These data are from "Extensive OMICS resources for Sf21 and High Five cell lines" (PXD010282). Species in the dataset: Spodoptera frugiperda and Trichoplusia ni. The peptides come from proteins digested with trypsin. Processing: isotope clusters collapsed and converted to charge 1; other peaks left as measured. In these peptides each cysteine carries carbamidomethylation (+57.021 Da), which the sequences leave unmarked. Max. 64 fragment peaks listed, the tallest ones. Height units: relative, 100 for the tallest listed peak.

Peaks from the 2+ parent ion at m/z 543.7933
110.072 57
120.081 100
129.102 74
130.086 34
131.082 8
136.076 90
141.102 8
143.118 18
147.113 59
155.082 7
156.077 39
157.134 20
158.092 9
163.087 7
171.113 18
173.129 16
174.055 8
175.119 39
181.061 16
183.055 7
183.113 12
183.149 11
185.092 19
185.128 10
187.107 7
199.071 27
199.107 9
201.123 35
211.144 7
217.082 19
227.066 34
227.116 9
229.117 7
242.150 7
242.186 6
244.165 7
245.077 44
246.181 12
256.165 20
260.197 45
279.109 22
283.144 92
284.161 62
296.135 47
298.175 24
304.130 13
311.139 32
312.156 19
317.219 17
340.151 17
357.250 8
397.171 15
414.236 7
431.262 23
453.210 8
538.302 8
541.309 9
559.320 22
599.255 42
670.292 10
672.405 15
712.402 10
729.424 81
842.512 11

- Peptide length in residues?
  Number of residues: 10.

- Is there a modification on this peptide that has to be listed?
  No reportable modification.

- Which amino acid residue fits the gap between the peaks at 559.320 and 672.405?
  A residue mass of 113.084, that of leucine or isoleucine (L/I), matches the observed gap of 113.085.

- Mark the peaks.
  y(1)-H2O 129.10, y(1)-NH3 130.09, y(1) 147.11, a(2) 217.08, b(2)-H2O 227.07, y(2)-H2O 242.19, b(2) 245.08, y(2) 260.20, y(3) 317.22, b(3)-H2O 340.15, b(4)-H2O 397.17, y(4)-NH3 414.24, y(4) 431.26, y(5) 559.32, y(6) 672.41, y(7)-NH3 712.40, y(7) 729.42, y(8) 842.51

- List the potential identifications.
  EDIGLQNGIK
Chance of being right: 99%
Alternatives: none found

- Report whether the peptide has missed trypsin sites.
  None were missed.

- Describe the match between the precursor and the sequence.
  Theoretical m/z = 543.7931, thus error = +0.3 ppm.